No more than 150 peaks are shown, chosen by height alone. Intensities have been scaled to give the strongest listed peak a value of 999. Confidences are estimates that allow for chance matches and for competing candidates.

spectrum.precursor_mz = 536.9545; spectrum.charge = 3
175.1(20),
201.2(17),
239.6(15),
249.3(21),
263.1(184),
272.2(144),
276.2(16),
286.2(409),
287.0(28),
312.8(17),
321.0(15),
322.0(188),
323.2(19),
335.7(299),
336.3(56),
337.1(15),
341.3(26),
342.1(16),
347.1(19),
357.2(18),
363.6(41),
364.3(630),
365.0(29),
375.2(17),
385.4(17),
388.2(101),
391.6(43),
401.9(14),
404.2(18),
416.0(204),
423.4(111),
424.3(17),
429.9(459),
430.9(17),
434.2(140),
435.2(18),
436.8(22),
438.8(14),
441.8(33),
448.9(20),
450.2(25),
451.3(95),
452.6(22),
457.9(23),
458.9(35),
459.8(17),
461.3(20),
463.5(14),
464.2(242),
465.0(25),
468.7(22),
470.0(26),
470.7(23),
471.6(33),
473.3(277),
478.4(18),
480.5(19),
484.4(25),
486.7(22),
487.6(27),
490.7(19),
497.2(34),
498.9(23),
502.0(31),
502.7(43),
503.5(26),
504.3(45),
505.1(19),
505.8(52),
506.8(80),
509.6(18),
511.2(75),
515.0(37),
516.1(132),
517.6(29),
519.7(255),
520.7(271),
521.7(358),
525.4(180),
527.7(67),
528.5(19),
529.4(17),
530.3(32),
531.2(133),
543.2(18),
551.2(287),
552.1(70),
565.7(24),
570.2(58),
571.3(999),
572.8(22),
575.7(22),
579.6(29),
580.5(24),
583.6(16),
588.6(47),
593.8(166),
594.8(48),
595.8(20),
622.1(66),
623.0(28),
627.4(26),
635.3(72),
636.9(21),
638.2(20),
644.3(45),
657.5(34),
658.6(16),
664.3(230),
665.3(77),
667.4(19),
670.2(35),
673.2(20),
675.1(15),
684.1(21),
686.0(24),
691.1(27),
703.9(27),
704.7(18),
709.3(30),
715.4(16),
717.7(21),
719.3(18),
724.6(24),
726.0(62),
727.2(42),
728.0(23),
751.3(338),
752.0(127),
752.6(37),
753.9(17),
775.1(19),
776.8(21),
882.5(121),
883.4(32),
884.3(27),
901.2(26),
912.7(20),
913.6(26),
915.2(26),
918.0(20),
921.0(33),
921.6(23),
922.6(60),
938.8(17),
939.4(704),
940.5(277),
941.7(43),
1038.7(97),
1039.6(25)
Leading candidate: (tmtpro)-T(fo)HVGMSIQTFR
Confidence: 90%
Mods: a TMTpro tag on the N-terminus and formylation on T1
Molecular formula: C64[13C]7H114N18[15N]2O20S
Share of listed intensity explained: 58%
Bonds covered: 10 of 10
Protein match: Cytosolic 10-formyltetrahydrofolate dehydrogenase (Aldh1l1, Q8R0Y6)
Precursor neutral mass: 1607.842 Da
Peak identities:
  175.1 y1
  322.0 y2
  551.2 y4
  664.3 y5
  751.3 y6
  882.5 y7
  939.4 y8
  519.7 y9^2
  434.2 b1
  571.3 b2
  286.2 b2^2
  670.2 b3
  335.7 b3^2
  364.3 b4^2
  429.9 b5^2
  473.3 b6^2
  593.8 b8^2
  464.2 b6-H2O^2
  520.7 b7-H2O^2
  531.2 p-H2O^3
  435.2 b1 iso1
  552.1 y4 iso1
  665.3 y5 iso1
  883.4 y7 iso1
  940.5 y8 iso1

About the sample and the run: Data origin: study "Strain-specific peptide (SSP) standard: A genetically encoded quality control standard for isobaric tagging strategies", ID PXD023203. Sample from Mus musculus. Conditions of this sample: material: liver; mixed channels: liver from 8 mouse strains (129S1/SvImJ, A/J, C57BL/6J, CAST/EiJ, NOD/ShiLtJ, NZO/HlLtJ, PWK/PhJ, WSB/EiJ). Digested with trypsin. Data were collected with CID fragmentation on Orbitrap Eclipse. Fragment tolerance: 0.5 m/z.